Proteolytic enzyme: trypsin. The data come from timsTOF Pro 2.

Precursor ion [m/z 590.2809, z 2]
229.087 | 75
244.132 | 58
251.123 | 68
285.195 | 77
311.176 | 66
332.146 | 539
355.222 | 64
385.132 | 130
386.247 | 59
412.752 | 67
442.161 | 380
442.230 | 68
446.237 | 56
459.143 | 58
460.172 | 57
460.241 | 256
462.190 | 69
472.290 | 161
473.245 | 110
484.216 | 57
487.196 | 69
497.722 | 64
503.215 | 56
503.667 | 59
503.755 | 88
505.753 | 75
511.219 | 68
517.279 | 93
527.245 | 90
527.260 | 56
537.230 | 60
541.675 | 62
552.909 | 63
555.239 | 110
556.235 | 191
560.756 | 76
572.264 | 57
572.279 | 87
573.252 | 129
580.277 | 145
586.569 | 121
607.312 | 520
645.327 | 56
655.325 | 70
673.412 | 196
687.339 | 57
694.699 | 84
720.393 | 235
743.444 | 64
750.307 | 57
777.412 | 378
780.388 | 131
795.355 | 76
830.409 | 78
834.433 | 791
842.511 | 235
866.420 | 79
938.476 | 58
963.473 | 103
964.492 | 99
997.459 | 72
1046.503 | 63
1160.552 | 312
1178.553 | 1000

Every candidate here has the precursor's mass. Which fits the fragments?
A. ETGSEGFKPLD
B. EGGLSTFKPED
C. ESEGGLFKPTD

Which one? C, ESEGGLFKPTD.

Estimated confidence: 99%
Peak annotations: 332.146 [y3+], 460.241 [y4+], 607.312 [y5+], 720.393 [y6+], 777.412 [y7+], 834.433 [y8+], 963.473 [y9+], 460.172 [b5+], 573.252 [b6+], 473.245 [b9++], 1046.503 [b10+], 442.230 [y4-H2O+], 385.132 [b4-H2O+], 442.161 [b5-H2O+], 555.239 [b6-H2O+], 830.409 [b8-H2O+]